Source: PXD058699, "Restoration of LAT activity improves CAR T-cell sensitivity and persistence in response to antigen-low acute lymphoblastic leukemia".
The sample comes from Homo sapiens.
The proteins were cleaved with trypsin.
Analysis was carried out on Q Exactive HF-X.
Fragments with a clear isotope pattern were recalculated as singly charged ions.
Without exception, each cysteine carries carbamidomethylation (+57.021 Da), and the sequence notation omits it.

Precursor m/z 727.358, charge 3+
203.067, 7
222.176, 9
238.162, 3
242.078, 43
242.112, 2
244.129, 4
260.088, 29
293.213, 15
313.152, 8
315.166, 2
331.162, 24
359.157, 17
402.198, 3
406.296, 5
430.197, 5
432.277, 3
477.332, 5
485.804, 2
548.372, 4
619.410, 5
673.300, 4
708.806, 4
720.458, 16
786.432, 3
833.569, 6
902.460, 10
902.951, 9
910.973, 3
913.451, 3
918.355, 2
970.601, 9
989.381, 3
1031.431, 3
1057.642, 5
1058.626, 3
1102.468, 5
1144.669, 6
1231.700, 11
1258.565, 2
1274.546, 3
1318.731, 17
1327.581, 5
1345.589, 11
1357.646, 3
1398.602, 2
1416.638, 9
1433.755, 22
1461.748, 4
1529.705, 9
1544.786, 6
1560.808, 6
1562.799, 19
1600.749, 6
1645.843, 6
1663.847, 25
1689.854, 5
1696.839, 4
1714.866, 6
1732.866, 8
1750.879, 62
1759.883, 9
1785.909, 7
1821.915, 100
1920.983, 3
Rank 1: DSGVASTEDSSSSHITAAAIAAK(+4) - 99%
PTMs: a SILAC label on K23; Monoisotopic mass: 2179.0542 Da; Bonds covered: 19 of 22; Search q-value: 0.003; Observed mass: 2179.052 Da
Assigned peaks: 203.067 -> b(2)+ | 222.176 -> y(2)+ | 242.078 -> b(3)-H2O+ | 244.129 -> int(SGV) | 260.088 -> b(3)+ | 293.213 -> y(3)+ | 315.166 -> int(SGVA) | 331.162 -> a(4)+ | 359.157 -> b(4)+ | 402.198 -> a(5)+ | 406.296 -> y(4)+ | 430.197 -> b(5)+ | 477.332 -> y(5)+ | 485.804 -> y(10)++ | 548.372 -> y(6)+ | 619.410 -> y(7)+ | 720.458 -> y(8)+ | 902.460 -> y(19)-H2O++ | 902.951 -> y(19)-NH3++ | 970.601 -> y(10)+ | 1057.642 -> y(11)+ | 1144.669 -> y(12)+ | 1231.700 -> y(13)+ | 1318.731 -> y(14)+ | 1433.755 -> y(15)+ | 1544.786 -> y(16)-H2O+ | 1562.799 -> y(16)+ | 1645.843 -> y(17)-H2O+ | 1663.847 -> y(17)+ | 1732.866 -> y(18)-H2O+ | 1750.879 -> y(18)+ | 1821.915 -> y(19)+ | 1920.983 -> y(20)+